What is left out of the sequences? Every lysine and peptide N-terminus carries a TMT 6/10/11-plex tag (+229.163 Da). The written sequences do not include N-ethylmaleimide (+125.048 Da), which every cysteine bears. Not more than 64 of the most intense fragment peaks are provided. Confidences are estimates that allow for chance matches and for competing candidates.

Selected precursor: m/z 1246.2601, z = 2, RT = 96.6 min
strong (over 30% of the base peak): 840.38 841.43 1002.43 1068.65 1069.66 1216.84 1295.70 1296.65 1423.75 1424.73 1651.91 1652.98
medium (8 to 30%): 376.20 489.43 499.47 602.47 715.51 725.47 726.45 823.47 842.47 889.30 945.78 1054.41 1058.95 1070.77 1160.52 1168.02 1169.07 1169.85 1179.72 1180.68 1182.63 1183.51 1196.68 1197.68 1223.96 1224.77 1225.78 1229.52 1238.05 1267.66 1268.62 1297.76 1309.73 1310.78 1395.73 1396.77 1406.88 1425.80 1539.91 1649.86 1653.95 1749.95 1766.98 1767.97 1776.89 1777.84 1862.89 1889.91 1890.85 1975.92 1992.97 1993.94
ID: LRPEDITQIQPQQLLLK
Match probability: 0.99
Theoretical neutral mass: 2490.4939 Da
Precursor error: +4.7 ppm
Intensity explained: 57%
Protein match: Integrin beta-1 (Itgb1, P09055)
Position in protein: 106-122
Stretches of unproven order: L1-R2, P3-E4, I6-T7, P11-Q13
Peaks accounted for: y1+ (376.20) | y2+ (489.43) | y3+ (602.47) | y4+ (715.51) | y7+ (1068.65) | y8+ (1196.68) | y9+ (1309.73) | y12+ (1651.91) | y13+ (1766.98) | y15+ (1992.97) | b2+ (499.47) | b4+ (725.47) | b5+ (840.38) | b7+ (1054.41) | b8+ (1182.63) | b9+ (1295.70) | b10+ (1423.75) | b13+ (1776.89) | b14+ (1889.91) | b14++ (945.78) | b15++ (1002.43) | y8-NH3+ (1179.72) | y13-NH3+ (1749.95) | b5-NH3+ (823.47) | b10-NH3+ (1406.88) | a9+ (1267.66) | a10+ (1395.73) | b4+ iso1 (726.45) | b5+ iso1 (841.43) | y8+ iso1 (1197.68) | y9+ iso1 (1310.78) | b10+ iso1 (1424.73)

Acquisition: Origin (species): Mus musculus. Cleaved with trypsin. Note that the data were acquired on LTQ Orbitrap Velos with CID fragmentation. Fragment masses are of low resolution, good to about 0.5 m/z.